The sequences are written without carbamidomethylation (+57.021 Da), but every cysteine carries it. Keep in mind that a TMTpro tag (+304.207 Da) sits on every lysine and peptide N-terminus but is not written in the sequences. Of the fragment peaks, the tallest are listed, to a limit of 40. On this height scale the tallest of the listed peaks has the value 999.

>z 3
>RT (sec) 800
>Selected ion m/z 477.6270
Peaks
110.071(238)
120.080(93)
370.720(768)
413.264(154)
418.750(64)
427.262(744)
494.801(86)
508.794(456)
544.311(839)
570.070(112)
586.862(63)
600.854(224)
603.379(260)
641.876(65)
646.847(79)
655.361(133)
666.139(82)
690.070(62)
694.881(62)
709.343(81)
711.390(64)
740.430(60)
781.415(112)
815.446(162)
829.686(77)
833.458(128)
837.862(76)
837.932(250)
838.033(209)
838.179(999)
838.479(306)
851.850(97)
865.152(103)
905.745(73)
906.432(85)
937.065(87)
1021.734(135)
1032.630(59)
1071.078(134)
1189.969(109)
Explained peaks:
* 544.311 = b7++
* 370.720 = b4++
* 427.262 = b5++
* 508.794 = b6++
* 603.379 = b3
* 110.071 = imm(H)
* 600.854 = b8++
* 641.876 = b9-NH3++
* 418.750 = b5-NH3++
* 740.430 = b4
Interpretation: GLQHLYALVL (98%)
Modifications: only the fixed ones; Chemical formula: C62[13C]7H112N14[15N]2O16; Explained intensity: 47%; Organism: Homo sapiens; Cleavage: one end was not made by the enzyme

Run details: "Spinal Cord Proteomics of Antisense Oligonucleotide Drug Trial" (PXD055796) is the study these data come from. Organism(s): Homo sapiens. Conditions of this sample: run type: fraction series; material: spinal cord tissue; extract: high-pH reversed-phase peptide fraction; fraction: 25. Digest: trypsin. How were the spectra acquired? On Orbitrap Astral, using HCD.